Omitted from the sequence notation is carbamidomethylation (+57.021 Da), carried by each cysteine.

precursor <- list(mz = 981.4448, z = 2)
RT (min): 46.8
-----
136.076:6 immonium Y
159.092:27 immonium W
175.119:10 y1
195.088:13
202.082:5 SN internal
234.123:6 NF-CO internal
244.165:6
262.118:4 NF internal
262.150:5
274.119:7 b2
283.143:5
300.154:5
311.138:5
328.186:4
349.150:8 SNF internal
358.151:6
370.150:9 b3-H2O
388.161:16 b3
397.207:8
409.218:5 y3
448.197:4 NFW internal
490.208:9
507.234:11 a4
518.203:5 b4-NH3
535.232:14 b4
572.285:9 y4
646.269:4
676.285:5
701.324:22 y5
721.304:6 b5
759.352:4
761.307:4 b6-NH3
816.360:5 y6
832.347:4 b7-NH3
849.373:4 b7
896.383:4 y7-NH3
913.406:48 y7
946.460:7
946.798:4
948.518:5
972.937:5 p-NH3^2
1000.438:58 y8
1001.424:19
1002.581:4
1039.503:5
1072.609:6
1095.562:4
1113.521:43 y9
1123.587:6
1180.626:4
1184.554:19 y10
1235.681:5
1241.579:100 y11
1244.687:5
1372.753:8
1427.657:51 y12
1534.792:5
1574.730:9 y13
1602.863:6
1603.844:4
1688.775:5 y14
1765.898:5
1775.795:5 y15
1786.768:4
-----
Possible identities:
1. WSNFWGALSPDEYYAR - near certain, 99%
PTMs: none
Elemental formula: C93H120N22O26
Monoisotopic mass: 1960.8744 Da
Precursor mass error: +0.3 ppm
Share of listed intensity explained: 75%
Bonds covered: 14 of 15
Source protein: Multifunctional procollagen lysine hydroxylase and glycosyltransferase LH3 (PLOD3, O60568)
Protein positions: 425-440
Protein's organism: Homo sapiens
Observed mass: 1960.875 Da
Order not fixed by the main ion series: Y14-A15

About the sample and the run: Origin (species): Homo sapiens. Sample details: run type: fraction series; strain: Hep3B; material: cells; health: hepatocellular carcinoma; method: Q Exactive, data-dependent LC-MS/MS; fraction: fraction 16. Precursors were fragmented using HCD.